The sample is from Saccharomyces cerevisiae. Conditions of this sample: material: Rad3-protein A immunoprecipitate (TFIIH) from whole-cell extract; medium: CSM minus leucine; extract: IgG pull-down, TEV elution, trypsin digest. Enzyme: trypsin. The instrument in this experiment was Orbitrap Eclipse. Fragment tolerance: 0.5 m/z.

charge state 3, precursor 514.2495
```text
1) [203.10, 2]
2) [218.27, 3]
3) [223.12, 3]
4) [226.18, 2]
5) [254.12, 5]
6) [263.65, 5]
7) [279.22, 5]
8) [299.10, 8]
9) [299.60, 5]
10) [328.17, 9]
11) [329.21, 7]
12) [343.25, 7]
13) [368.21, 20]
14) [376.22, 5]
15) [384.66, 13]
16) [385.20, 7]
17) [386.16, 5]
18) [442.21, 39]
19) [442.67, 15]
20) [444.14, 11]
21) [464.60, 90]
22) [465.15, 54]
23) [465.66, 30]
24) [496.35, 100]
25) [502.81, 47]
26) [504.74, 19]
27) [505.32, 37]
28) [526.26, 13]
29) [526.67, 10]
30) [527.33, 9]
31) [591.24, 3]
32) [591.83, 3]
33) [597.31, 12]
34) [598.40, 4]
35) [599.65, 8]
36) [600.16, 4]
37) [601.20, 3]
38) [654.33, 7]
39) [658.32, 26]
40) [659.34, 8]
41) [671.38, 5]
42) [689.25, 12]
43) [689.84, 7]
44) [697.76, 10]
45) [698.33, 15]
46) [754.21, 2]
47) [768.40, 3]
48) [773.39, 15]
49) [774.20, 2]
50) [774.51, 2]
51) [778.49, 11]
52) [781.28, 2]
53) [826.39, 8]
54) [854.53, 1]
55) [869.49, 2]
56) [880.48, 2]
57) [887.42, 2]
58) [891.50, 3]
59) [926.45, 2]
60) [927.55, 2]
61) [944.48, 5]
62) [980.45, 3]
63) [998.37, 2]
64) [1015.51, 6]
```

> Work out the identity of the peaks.
254.12  b2+
263.65  b5++
328.17  b7++
343.25  y3+
368.21  b3+
384.66  b8++
442.21  b9++
444.14  y8++
526.26  b5+
597.31  b6+
598.40  b6+ isotope
599.65  b12++
654.33  b7+
658.32  y6+
659.34  y6+ isotope
697.76  b14++
768.40  b8+
773.39  y7+
774.20  y7+ isotope
887.42  y8+
944.48  y9+
1015.51  y10+

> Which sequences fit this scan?
RPNSAAGNDGEEPVK
Reliability: secure
Alternatives: -

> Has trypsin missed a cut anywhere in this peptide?
None.

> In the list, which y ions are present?
y3, y6, y7, y8, y9 and y10.

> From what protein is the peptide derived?
Nucleolar protein 6 (NOP6, Q07623), residues 42 to 56.